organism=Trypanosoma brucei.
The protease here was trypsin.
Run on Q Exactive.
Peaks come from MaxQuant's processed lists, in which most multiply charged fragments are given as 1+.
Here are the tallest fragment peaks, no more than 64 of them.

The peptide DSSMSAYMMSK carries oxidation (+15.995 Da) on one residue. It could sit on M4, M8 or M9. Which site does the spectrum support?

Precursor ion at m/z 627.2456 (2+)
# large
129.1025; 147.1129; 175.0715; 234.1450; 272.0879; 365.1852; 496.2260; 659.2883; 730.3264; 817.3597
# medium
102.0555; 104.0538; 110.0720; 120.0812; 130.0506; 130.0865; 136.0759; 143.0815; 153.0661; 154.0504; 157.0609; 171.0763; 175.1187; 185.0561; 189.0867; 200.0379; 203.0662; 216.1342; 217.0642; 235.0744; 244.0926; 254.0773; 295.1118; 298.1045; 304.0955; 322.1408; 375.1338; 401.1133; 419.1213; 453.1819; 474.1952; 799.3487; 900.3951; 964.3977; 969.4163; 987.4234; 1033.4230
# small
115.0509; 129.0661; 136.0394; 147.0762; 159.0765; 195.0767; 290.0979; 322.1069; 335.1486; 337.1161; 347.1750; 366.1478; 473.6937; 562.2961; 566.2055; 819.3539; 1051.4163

Localization to M4 is in line with y(4) at 496.2260, y(5) at 659.2883 and y(7) at 817.3597; localization to M8 is not. With the modification on M4 there is a fit to y(3) at 365.1852, y(5) at 659.2883 and y(7) at 817.3597; with it on M9 there is not. The modification is placed on M4, which gives DSSM[+15.9949]SAYMMSK.

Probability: 0.99
Peaks accounted for: 104.0538 -> immonium M | 129.1025 -> y(1)-H2O | 130.0865 -> y(1)-NH3 | 136.0759 -> immonium Y | 147.1129 -> y(1) | 159.0765 -> internal SA | 175.0715 -> a(2) | 185.0561 -> b(2)-H2O | 203.0662 -> b(2) | 216.1342 -> y(2)-H2O | 217.0642 -> internal SM[+15.9949]-H2O | 234.1450 -> y(2) | 235.0744 -> internal SM[+15.9949] | 272.0879 -> b(3)-H2O | 290.0979 -> b(3) | 295.1118 -> internal YM | 304.0955 -> internal SSM[+15.9949]-H2O | 322.1069 -> internal SSM[+15.9949] | 322.1408 -> internal SAY | 347.1750 -> y(3)-H2O | 365.1852 -> y(3) | 366.1478 -> internal AYM | 419.1213 -> b(4)-H2O | 453.1819 -> internal SAYM | 473.6937 -> y(8)-H2O²⁺ | 496.2260 -> y(4) | 659.2883 -> y(5) | 730.3264 -> y(6) | 799.3487 -> y(7)-H2O | 817.3597 -> y(7) | 900.3951 -> y(8)-CH4SO | 964.3977 -> y(8) | 987.4234 -> y(9)-CH4SO | 1033.4230 -> y(9)-H2O | 1051.4163 -> y(9)